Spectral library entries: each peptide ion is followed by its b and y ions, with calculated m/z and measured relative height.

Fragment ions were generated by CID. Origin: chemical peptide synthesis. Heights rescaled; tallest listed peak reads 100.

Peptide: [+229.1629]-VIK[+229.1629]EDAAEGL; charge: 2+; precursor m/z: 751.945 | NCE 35
- 329.239 [4] [b1]
- 442.323 [2] [b2]
- 522.329 [100] [b5^2+]
- 557.847 [11] [b6^2+]
- 587.829 [13] [y9^2+]
- 593.366 [27] [b7^2+]
- 657.887 [71] [b8^2+]
- 686.398 [29] [b9^2+]
- 799.581 [1] [b3]
- 928.623 [1] [b4]
- 1043.650 [5] [b5]
- 1061.568 [4] [y8]
- 1114.687 [2] [b6]
- 1174.652 [7] [y9]
- 1185.724 [2] [b7]

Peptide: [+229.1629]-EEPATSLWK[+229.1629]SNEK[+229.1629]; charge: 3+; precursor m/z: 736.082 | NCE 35
- 359.213 [15] [b1]
- 376.276 [11] [y1]
- 488.255 [37] [b2]
- 505.318 [4] [y2]
- 532.329 [9] [y5^2+]
- 585.308 [2] [b3]
- 619.361 [8] [y3]
- 625.369 [15] [y6^2+]
- 656.345 [5] [b4]
- 681.911 [7] [y7^2+]
- 706.393 [25] [y4]
- 725.427 [8] [y8^2+]
- 750.927 [18] [b9^2+]
- 757.393 [3] [b5]
- 775.951 [9] [y9^2+]
- 794.443 [7] [b10^2+]
- 811.469 [3] [y10^2+]
- 844.425 [6] [b6]
- 851.464 [13] [b11^2+]
- 859.996 [100] [y11^2+]
- 915.986 [24] [b12^2+]
- 924.517 [25] [y12^2+]
- 957.509 [7] [b7]
- 1063.651 [8] [y5]
- 1143.588 [4] [b8]
- 1249.730 [5] [y6]
- 1362.815 [1] [y7]

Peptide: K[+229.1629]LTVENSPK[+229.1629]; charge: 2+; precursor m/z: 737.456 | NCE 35
- 376.276 [29] [y1]
- 400.758 [3] [b5^2+]
- 402.227 [2] [y5^2+]
- 451.761 [2] [y6^2+]
- 457.779 [4] [b6^2+]
- 471.349 [25] [b2]
- 473.328 [100] [y2]
- 501.295 [4] [b7^2+]
- 549.821 [3] [b8^2+]
- 558.827 [6] [y8^2+]
- 560.361 [24] [y3]
- 572.397 [19] [b3]
- 671.465 [41] [b4]
- 674.403 [69] [y4]
- 800.508 [57] [b5]
- 803.446 [31] [y5]
- 902.514 [15] [y6]
- 914.551 [34] [b6]
- 1001.583 [59] [b7]
- 1003.562 [39] [y7]
- 1098.636 [6] [b8]
- 1116.646 [10] [y8]

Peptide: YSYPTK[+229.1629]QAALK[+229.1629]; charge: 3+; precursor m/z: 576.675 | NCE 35
- 376.276 [52] [y1]
- 380.250 [2] [y5^2+]
- 414.166 [11] [b3]
- 485.266 [33] [b6^2+]
- 489.360 [59] [y2]
- 511.219 [5] [b4]
- 549.295 [47] [b7^2+]
- 558.879 [44] [y6^2+]
- 560.397 [87] [y3]
- 584.814 [5] [b8^2+]
- 609.403 [5] [y7^2+]
- 612.266 [8] [b5]
- 620.332 [37] [b9^2+]
- 631.434 [34] [y4]
- 657.929 [100] [y8^2+]
- 676.874 [33] [b10^2+]
- 739.461 [11] [y9^2+]
- 759.493 [30] [y5]
- 782.977 [3] [y10^2+]
- 969.524 [3] [b6]

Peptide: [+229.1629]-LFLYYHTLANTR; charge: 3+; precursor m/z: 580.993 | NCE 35
- 175.119 [2] [y1]
- 276.167 [2] [y2]
- 343.254 [7] [b1]
- 390.210 [9] [y3]
- 406.722 [25] [y7^2+]
- 461.247 [52] [y4]
- 488.254 [12] [y8^2+]
- 490.323 [17] [b2]
- 533.800 [99] [b6^2+]
- 569.786 [72] [y9^2+]
- 574.331 [38] [y5]
- 584.324 [4] [b7^2+]
- 603.407 [34] [b3]
- 626.328 [5] [y10^2+]
- 640.866 [10] [b8^2+]
- 675.378 [100] [y6]
- 676.384 [43] [b9^2+]
- 699.862 [7] [y11^2+]
- 733.406 [14] [b10^2+]
- 766.470 [80] [b4]
- 783.930 [10] [b11^2+]
- 812.437 [24] [y7]
- 929.533 [87] [b5]
- 975.501 [3] [y8]

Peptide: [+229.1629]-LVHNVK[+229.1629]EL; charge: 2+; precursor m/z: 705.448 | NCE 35
- 343.254 [57] [b1]
- 347.216 [1] [b4^2+]
- 359.239 [1] [y4^2+]
- 442.323 [57] [b2]
- 484.790 [10] [y6^2+]
- 534.324 [9] [y7^2+]
- 575.379 [68] [b6^2+]
- 579.382 [30] [b3]
- 618.402 [41] [y3]
- 639.900 [91] [b7^2+]
- 693.424 [20] [b4]
- 717.471 [21] [y4]
- 792.493 [23] [b5]
- 831.514 [57] [y5]
- 968.573 [100] [y6]
- 1067.641 [65] [y7]

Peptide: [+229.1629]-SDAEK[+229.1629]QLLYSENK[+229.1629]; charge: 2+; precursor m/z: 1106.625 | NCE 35
- 376.276 [15] [y1]
- 432.229 [15] [b2]
- 490.319 [13] [y2]
- 503.266 [3] [b3]
- 559.316 [2] [b6^2+]
- 615.858 [3] [b7^2+]
- 619.361 [7] [y3]
- 632.309 [9] [b4]
- 672.400 [4] [b8^2+]
- 706.393 [29] [y4]
- 753.932 [3] [b9^2+]
- 790.974 [27] [y9^2+]
- 855.496 [3] [y10^2+]
- 861.969 [4] [b11^2+]
- 869.457 [37] [y5]
- 891.014 [100] [y11^2+]
- 918.991 [10] [b12^2+]
- 948.528 [11] [y12^2+]
- 982.541 [30] [y6]
- 989.567 [17] [b5]
- 1095.625 [8] [y7]
- 1117.625 [18] [b6]
- 1223.683 [12] [y8]
- 1230.709 [26] [b7]
- 1343.793 [31] [b8]
- 1506.857 [21] [b9]
- 1580.941 [10] [y9]
- 1593.889 [4] [b10]
- 1709.984 [4] [y10]
- 1722.931 [11] [b11]
- 1781.021 [11] [y11]
- 1836.974 [8] [b12]
- 1896.048 [2] [y12]

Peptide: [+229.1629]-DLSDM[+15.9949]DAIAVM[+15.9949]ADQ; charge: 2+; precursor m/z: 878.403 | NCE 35
- 262.103 [1] [y2]
- 333.140 [4] [y3]
- 458.281 [1] [b2]
- 480.176 [29] [y4]
- 545.313 [1] [b3]
- 579.244 [12] [y5]
- 650.281 [50] [y6]
- 660.340 [1] [b4]
- 763.365 [10] [y7]
- 807.376 [3] [b5]
- 834.403 [2] [y8]
- 922.403 [3] [b6]
- 949.430 [2] [y9]
- 993.440 [13] [b7]
- 1106.524 [100] [b8]
- 1177.561 [28] [b9]
- 1211.492 [1] [y11]
- 1276.629 [56] [b10]
- 1298.524 [1] [y12]
- 1423.665 [9] [b11]
- 1494.702 [3] [b12]
- 1609.729 [2] [b13]

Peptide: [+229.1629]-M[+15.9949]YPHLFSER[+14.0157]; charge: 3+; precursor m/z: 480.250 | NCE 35
- 189.135 [14] [y1]
- 333.184 [5] [y5^2+]
- 377.206 [3] [b1]
- 387.694 [100] [b4^2+]
- 401.714 [3] [y6^2+]
- 405.209 [17] [y3]
- 444.236 [22] [b5^2+]
- 450.240 [22] [y7^2+]
- 517.770 [10] [b6^2+]
- 531.772 [3] [y8^2+]
- 540.269 [19] [b2]
- 552.278 [92] [y4]
- 561.286 [2] [b7^2+]
- 625.807 [22] [b8^2+]
- 637.322 [3] [b3]
- 665.362 [66] [y5]
- 774.381 [8] [b4]
- 802.421 [7] [y6]

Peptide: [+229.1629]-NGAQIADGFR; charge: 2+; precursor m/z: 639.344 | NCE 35
- 344.213 [14] [b1]
- 379.209 [86] [y3]
- 401.235 [3] [b2]
- 467.741 [1] [y9^2+]
- 472.272 [6] [b3]
- 494.236 [3] [y4]
- 565.273 [5] [y5]
- 600.330 [15] [b4]
- 678.357 [4] [y6]
- 713.414 [13] [b5]
- 784.451 [9] [b6]
- 806.416 [4] [y7]
- 877.453 [2] [y8]
- 899.478 [100] [b7]
- 934.474 [17] [y9]
- 956.500 [6] [b8]
- 1103.568 [6] [b9]